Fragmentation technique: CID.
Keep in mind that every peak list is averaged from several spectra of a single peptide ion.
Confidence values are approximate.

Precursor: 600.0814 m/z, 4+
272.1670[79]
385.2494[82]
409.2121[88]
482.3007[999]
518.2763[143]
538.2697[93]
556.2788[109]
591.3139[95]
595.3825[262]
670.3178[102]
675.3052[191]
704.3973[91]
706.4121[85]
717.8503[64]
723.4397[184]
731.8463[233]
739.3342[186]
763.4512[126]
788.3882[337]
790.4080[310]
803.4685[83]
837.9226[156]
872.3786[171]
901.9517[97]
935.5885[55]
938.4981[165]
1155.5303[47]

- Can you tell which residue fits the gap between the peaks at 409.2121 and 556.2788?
  Observed difference: 147.0667. Matching residue: phenylalanine (F). Residue mass: 147.0684.

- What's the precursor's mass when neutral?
  In daltons, 2396.296, from (m/z − 1.00728) × 4.

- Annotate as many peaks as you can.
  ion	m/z
y2	272.1670
y3	385.2494
b4	409.2121
y4	482.3007
b5-H2O	538.2697
b5	556.2788
internal-PSVHGI	591.3139
y5	595.3825
b6	670.3178
b13²⁺	675.3052
y6-NH3	706.4121
y6	723.4397
b14²⁺	731.8463
b7-H2O	739.3342
y14²⁺	763.4512
b15²⁺	788.3882
b16²⁺	837.9226
b8	872.3786
b17²⁺	901.9517
y8	935.5885
b11	1155.5303

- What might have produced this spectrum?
  * HIASFNSDPSVHGILVQLPLPR, probability 0.99

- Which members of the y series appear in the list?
  y2, y3, y4, y5, y6, y8 and y14.